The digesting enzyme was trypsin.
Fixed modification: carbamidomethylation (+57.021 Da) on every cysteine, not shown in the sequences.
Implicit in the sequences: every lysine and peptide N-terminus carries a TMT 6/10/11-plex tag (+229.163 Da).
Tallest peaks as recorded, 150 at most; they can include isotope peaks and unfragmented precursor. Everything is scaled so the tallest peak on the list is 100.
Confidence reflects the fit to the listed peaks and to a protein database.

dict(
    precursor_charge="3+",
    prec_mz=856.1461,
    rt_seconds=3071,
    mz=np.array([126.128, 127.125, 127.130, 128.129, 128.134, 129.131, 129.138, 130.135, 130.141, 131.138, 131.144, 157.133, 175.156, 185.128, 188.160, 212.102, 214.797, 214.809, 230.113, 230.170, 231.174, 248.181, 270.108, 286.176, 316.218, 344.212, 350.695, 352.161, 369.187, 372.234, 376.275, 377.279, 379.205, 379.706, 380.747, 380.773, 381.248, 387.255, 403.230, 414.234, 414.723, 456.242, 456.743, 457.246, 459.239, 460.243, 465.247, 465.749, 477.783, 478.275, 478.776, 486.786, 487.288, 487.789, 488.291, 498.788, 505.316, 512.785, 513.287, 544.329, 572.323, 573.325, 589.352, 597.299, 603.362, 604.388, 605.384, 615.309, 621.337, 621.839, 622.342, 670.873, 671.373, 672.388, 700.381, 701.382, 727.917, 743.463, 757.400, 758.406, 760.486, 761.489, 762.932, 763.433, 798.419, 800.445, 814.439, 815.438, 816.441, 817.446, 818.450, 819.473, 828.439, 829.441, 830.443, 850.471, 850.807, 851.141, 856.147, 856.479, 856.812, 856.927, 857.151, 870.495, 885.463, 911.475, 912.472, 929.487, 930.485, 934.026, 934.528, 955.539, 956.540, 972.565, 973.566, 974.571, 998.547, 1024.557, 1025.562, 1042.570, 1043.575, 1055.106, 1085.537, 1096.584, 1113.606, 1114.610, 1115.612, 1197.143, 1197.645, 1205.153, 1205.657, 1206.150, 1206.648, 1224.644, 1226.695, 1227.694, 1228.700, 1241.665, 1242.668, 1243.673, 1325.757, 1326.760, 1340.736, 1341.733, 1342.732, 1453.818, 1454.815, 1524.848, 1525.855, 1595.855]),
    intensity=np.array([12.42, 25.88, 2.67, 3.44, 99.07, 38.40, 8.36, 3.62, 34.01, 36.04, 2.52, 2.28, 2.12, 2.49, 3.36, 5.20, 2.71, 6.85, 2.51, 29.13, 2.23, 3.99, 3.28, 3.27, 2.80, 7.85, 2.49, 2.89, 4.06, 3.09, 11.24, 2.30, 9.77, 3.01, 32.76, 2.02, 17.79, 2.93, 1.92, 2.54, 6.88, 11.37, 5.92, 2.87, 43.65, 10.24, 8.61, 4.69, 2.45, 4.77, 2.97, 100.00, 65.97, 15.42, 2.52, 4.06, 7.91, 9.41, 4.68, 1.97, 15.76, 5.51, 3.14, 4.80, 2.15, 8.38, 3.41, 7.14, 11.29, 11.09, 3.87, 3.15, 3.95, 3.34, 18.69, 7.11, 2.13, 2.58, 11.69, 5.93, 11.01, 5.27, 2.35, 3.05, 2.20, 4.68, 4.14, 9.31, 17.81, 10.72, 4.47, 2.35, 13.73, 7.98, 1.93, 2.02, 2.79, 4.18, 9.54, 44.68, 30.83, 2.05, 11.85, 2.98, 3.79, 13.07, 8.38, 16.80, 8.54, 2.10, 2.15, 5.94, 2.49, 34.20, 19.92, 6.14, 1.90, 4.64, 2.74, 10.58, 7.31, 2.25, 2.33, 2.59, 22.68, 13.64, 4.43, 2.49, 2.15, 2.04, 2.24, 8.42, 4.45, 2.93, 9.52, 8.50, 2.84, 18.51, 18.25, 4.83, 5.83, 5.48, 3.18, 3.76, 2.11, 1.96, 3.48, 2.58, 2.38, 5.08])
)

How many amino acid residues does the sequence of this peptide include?
It contains 20 residues.

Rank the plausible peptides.
NDLQGATLAIVPGDPDRVEK
Probability: 0.99
Also possible: n/a

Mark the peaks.
y1 = 376.275, y2 = 505.316, y3 = 604.388, y4 = 760.486, y4++ = 380.747, y6 = 972.565, y6++ = 486.786, y9 = 1241.665, y9++ = 621.337, y10 = 1340.736, y10++ = 670.873, y11 = 1453.818, y12 = 1524.848, y12++ = 762.932, y13++ = 819.473, y16++ = 934.026, b1 = 344.212, b2 = 459.239, b3 = 572.323, b4 = 700.381, b5 = 757.400, b6 = 828.439, b7 = 929.487, b8 = 1042.570, b9 = 1113.606, b10 = 1226.695, b11 = 1325.757, y4-NH3 = 743.463, y4-NH3++ = 372.234, y6-NH3 = 955.539, y6-H2O++ = 477.783, y6-NH3++ = 478.275, y9-NH3 = 1224.644, b7-H2O = 911.475, b8-H2O = 1024.557, b9-NH3 = 1096.584, a1 = 316.218, a3 = 544.329, a4 = 672.388, a6 = 800.445, precursor+++ = 856.147, int LA-CO = 157.133, int LA = 185.128, int GAT-H2O = 212.102, int GAT = 230.113, int PGD = 270.108, int ATL = 286.176, int PDR = 369.187, int AIVP = 381.248, int PDRVE = 597.299, intact tag = 230.170, reporter = 126.128, reporter = 127.125, reporter = 127.130, reporter = 128.129, reporter = 128.134, reporter = 129.131, reporter = 129.138, reporter = 130.135, reporter = 130.141, reporter = 131.138, reporter = 131.144, intact tag M+1 = 231.174, y1 M+1 = 377.279, b2 M+1 = 460.243, y6-NH3++ M+1 = 478.776, y6++ M+1 = 487.288, y6++ M+2 = 487.789, y6++ M+3 = 488.291, b3 M+1 = 573.325, y9++ M+1 = 621.839, y9++ M+2 = 622.342, y10++ M+1 = 671.373, b4 M+1 = 701.382, b5 M+1 = 758.406, y4 M+1 = 761.489, y12++ M+1 = 763.433, b6 M+1 = 829.441, b6 M+2 = 830.443, b7-H2O M+1 = 912.472, b7 M+1 = 930.485, y16++ M+1 = 934.528, y6-NH3 M+1 = 956.540, y6 M+1 = 973.566, y6 M+2 = 974.571, b8-H2O M+1 = 1025.562, b8 M+1 = 1043.575, b9 M+1 = 1114.610, b9 M+2 = 1115.612, b10 M+1 = 1227.694, b10 M+2 = 1228.700, y9 M+1 = 1242.668, y9 M+2 = 1243.673, b11 M+1 = 1326.760, y10 M+1 = 1341.733, y10 M+2 = 1342.732, y12 M+1 = 1525.855

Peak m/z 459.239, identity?
Identity of m/z 459.239: b2 - the first 2 residues (ND), charge 1+.

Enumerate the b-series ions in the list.
b1, b2, b3, b4, b5, b6, b7, b8, b9, b10 and b11.

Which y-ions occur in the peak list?
y1, y2, y3, y4, y6, y9, y10, y11, y12, y13 and y16.

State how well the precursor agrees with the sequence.
Error in ppm: -0.1 (calculated m/z 856.1462).